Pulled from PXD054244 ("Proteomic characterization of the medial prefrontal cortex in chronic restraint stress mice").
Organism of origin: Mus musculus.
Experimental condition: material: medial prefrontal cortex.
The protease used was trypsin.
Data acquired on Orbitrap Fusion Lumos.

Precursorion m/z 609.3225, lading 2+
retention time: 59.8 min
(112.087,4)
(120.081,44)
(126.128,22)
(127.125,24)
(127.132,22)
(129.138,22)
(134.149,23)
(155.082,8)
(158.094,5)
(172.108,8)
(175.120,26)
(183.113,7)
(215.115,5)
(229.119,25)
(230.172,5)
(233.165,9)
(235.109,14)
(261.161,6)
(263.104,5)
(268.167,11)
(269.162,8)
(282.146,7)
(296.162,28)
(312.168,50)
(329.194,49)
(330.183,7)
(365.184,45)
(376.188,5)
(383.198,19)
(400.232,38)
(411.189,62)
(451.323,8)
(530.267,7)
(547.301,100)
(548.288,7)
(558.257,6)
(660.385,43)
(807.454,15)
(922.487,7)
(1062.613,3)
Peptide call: Q[Ammonia-loss]ALDFIFAPGR [fair, 70%]
Observed mass: 1216.630 Da
What each peak is:
* 112.087 = imm. R-17
* 120.081 = imm. F
* 155.082 = a2
* 158.094 = y1-17
* 175.120 = y1
* 215.115 = y2-17
* 229.119 = int(LD)
* 233.165 = int(FI-28)
* 235.109 = int(DF-28)
* 261.161 = int(FI)
* 263.104 = int(DF)
* 268.167 = a3
* 296.162 = b3
* 312.168 = y3-17
* 329.194 = y3
* 376.188 = int(LDF)
* 400.232 = y4
* 411.189 = b4
* 530.267 = a5
* 547.301 = y5
* 558.257 = b5
* 660.385 = y6
* 807.454 = y7
* 922.487 = y8